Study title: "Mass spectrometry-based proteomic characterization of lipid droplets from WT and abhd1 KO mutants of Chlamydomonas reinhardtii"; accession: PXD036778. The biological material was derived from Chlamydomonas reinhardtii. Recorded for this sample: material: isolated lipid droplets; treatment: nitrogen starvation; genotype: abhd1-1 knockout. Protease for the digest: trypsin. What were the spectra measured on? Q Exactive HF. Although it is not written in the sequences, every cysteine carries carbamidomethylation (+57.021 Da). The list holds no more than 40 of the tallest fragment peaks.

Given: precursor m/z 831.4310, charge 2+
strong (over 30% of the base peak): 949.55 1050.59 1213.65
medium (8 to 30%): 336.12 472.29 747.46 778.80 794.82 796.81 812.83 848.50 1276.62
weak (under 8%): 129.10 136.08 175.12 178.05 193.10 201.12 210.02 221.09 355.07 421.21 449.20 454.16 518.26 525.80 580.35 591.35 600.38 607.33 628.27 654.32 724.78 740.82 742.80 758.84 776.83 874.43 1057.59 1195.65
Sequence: GYDLYTTTFKPTVR
Probability: 0.99
Other candidates: none in contention
Calculated mass: 1660.8461 Da
Cleavages seen: 10 of 13
Protein: Serine aminopeptidase S33 domain-containing protein (CHLRE_17g718600v5, A0A2K3CQ50)
Position in protein: 38-51
Marked peaks:
- 136.08: Y immonium
- 175.12: y1
- 193.10: a2
- 201.12: internal TV
- 221.09: b2
- 336.12: b3
- 421.21: a4
- 449.20: b4
- 472.29: y4
- 525.80: y9++
- 600.38: y5
- 607.33: y10++
- 747.46: y6
- 848.50: y7
- 949.55: y8
- 1050.59: y9
- 1195.65: y10-H2O
- 1213.65: y10